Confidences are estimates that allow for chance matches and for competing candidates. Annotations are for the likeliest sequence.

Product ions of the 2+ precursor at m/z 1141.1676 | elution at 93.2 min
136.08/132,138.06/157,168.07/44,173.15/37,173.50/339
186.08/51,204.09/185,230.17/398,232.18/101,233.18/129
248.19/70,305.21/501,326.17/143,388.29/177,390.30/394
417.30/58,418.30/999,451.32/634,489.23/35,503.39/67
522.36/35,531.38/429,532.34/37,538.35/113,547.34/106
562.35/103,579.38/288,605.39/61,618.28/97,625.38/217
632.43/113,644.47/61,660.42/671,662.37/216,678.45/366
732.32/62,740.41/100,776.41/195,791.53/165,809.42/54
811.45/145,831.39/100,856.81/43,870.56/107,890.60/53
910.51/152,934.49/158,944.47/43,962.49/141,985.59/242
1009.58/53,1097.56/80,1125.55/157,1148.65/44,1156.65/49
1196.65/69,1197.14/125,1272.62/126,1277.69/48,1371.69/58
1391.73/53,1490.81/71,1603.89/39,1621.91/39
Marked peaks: 451.32: y1 +K[+304.2071], 579.38: y2 +Q, 678.45: y3 +V, 791.53: y4 +I, 890.60: y5 +V, 1621.91: y11, 418.30: b1 +[+304.2071]-L, 531.38: b2 +I, 660.42: b3 +E, 870.56: b5 +PL, 985.59: b6 +D, 1148.65: b7 +Y, 1277.69: b8 +E, 1391.73: b9 +N, 1490.81: b10 +V, 1603.89: b11 +I, 562.35: y2-NH3, 390.30: a1, 503.39: a2, 632.43: a3, 326.17: int(PLD), 489.23: int(PLDY), 618.28: int(PLDYE), 732.32: int(PLDYEN), 136.08: Imm-Y, 305.21: whole tag
Sequences that fit:
* [+304.2071]-LIEPLDYENVIVQK[+304.2071] [confident, 99%]
Calculated mass: 2280.3226 Da; Precursor error: -0.9 ppm; Share of listed intensity explained: 57%; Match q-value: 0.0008; From protein: Dedicator of cytokinesis 9 (Dock9, F1LSM8); Residues: 47-60; Order taken from the database: P4-L5
Looks chimeric with: [+304.2071]-IEDNWYFVVADSSK[+304.2071], charge 2, m/z 1141.10; its peaks: 538.35: y2, 547.34: b2, 625.38: y3, 662.37: b3, 740.41: y4, 776.41: b4, 811.45: y5, 910.51: y6, 962.49: b5, 1009.58: y7, 1125.55: b6, 1156.65: y8, 1272.62: b7, 1371.69: b8

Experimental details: Source species: Rattus norvegicus. The sample: material: whole brain. The protease used was trypsin. Instrument = Orbitrap Fusion; fragmentation = HCD.